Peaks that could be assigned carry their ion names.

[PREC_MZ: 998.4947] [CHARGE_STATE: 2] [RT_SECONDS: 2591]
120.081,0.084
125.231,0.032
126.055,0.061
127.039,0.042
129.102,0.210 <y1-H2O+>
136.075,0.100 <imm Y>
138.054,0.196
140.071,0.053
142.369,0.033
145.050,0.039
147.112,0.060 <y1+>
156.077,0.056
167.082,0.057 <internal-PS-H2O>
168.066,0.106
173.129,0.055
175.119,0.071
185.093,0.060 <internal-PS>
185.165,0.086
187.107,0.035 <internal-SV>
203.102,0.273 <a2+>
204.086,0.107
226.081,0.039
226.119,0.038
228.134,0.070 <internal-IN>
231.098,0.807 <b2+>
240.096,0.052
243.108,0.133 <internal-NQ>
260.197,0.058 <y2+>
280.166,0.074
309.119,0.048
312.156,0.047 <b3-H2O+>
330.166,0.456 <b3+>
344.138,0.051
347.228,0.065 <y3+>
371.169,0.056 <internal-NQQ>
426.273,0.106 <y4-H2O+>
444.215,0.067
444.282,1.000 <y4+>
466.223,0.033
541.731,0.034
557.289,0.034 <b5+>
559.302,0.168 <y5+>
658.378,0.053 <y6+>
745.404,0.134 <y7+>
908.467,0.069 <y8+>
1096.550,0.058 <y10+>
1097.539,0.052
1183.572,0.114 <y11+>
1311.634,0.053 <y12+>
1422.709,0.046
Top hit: TEVINQQSSTYSVDPSLK
Probability: 0.99
Also possible: none
Chemical formula: C85H138N22O33; Theoretical neutral mass: 1994.9797 Da; Precursor mass error: -2.4 ppm; Intensity explained: 73%; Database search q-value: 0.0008; Neutral mass: 1994.975 Da; Residues whose order the peaks leave open: T1-E2, I4-N5, S9-T10

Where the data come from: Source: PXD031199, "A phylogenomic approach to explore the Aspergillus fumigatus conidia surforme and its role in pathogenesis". Experimental condition: material: conidial surface peptides (trypsin shaving); medium: potato dextrose agar. Protein digestion was performed with trypsin. Acquired on Q Exactive HF.